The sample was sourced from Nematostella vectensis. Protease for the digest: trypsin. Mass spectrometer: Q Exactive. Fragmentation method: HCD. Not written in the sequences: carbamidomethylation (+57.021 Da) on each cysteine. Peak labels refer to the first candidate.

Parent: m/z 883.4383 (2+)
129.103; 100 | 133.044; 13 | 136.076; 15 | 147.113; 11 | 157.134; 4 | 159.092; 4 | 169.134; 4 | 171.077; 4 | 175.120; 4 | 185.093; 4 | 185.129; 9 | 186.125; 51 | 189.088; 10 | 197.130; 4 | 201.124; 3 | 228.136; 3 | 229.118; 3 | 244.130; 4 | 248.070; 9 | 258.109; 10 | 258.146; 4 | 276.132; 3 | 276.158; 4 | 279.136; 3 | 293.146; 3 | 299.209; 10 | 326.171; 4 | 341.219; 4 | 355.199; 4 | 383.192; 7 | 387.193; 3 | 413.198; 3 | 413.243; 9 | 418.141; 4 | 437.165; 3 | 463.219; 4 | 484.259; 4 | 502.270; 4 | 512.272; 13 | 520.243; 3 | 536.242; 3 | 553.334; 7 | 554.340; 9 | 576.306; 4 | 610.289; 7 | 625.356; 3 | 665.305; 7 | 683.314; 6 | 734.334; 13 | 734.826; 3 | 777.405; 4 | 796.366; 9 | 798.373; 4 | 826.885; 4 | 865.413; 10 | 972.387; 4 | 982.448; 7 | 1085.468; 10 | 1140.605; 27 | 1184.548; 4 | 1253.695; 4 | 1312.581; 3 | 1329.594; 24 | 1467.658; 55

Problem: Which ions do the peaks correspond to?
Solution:
y1: 147.113
y2: 276.158
y4: 536.242
y5: 683.314
y7: 972.387
y8: 1085.468
y9: 1184.548
y12: 1467.658
y12++: 734.334
y13++: 798.373
y14++: 826.885
b3: 299.209
y1-H2O: 129.103
y2-H2O: 258.146
y3-H2O: 387.193
y5-H2O: 665.305
internal PGEV: 383.192
Imm-C(cam): 133.044

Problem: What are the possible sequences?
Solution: IGKPGEVICEFMEEK (confidence 0.99)

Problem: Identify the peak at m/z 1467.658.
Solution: That peak, m/z 1467.658, is y12: the last 12 residues (PGEVICEFMEEK), charge 1+.